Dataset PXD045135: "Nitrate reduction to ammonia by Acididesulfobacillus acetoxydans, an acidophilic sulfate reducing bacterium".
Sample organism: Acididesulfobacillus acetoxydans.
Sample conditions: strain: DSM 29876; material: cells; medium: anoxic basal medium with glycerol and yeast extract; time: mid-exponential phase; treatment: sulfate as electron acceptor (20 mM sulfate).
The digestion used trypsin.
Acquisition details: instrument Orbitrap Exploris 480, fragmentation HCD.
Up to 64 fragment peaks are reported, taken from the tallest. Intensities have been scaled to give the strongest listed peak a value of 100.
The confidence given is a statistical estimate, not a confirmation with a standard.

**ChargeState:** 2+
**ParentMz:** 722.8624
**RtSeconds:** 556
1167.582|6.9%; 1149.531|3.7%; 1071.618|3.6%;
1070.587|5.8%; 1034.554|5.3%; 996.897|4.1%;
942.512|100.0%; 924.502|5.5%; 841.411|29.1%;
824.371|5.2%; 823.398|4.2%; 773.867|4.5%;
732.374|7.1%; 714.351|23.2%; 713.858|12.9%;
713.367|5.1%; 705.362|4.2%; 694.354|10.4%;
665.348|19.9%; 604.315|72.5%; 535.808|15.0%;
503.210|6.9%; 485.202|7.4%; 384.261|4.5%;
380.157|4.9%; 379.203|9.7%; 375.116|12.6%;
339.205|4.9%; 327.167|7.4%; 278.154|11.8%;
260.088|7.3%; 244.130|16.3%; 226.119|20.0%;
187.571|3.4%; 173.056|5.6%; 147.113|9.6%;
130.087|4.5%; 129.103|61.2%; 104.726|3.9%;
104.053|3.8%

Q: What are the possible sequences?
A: DGSDKPLQPQTMK - very strong

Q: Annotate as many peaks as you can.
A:
942.512: y8
604.315: y5
129.103: y1-H2O
841.411: b8
714.351: p-NH3²⁺
226.119: internal-QP
665.348: y12²⁺
244.130: internal-DK
535.808: y9²⁺
713.858: p-H2O²⁺
375.116: b4
278.154: y2
379.203: y3
147.113: y1
327.167: internal-PQT
485.202: b5-H2O
260.088: b3
732.374: y6
503.210: b5
173.056: b2
924.502: y8-H2O
339.205: internal-PLQ
130.087: y1-NH3
823.398: b8-H2O
104.053: Imm-M

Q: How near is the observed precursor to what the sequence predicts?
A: The deviation from the calculated m/z of 722.8587 is +5.2 ppm.

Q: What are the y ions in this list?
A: y1, y2, y3, y5, y6, y8, y9 and y12.

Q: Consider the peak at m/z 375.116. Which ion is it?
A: mz=375.116; ion=b4; description=the first 4 residues (DGSD), charge 1+

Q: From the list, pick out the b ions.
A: b2, b3, b4, b5 and b8.